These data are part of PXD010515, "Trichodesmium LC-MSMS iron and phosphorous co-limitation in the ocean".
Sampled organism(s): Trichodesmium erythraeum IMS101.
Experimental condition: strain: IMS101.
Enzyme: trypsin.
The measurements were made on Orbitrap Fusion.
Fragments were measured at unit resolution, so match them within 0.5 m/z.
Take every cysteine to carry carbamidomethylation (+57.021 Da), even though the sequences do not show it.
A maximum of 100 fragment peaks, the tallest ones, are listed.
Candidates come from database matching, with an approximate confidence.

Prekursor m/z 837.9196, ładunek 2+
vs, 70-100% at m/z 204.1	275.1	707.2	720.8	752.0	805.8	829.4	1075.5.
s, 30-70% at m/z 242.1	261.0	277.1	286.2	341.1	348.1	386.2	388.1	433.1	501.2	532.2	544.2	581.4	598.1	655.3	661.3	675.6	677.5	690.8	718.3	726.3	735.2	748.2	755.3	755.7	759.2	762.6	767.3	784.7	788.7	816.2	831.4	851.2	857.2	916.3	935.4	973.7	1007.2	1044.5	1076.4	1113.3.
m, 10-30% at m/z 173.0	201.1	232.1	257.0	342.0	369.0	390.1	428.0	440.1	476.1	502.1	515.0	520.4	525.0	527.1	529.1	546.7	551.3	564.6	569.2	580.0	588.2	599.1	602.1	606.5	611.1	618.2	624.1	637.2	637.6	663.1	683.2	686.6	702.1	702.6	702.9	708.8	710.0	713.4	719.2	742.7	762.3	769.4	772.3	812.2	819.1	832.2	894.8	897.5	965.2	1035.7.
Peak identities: y5 = 532.2 | y6 +E = 661.3 | y7 +G = 718.3 | y8 +L = 831.4 | y10 +PF = 1075.5 | b2 +LQ = 242.1 | y7 isotope = 719.2 | y8 isotope = 832.2 | y10 isotope = 1076.4
Call: LQQTEPFLGENSSPK
Match probability: 90%
Molecular formula: C73H115N19O26
Theoretical neutral mass: 1673.8261 Da
Precursor mass error: -0.8 ppm
Intensity explained: 12%
Bonds covered: 6 of 14
Organism: Trichodesmium erythraeum
Precursor neutral mass: 1673.825 Da
Order not fixed by the main ion series: L1-Q2, Q3-E5, P6-F7, N11-K15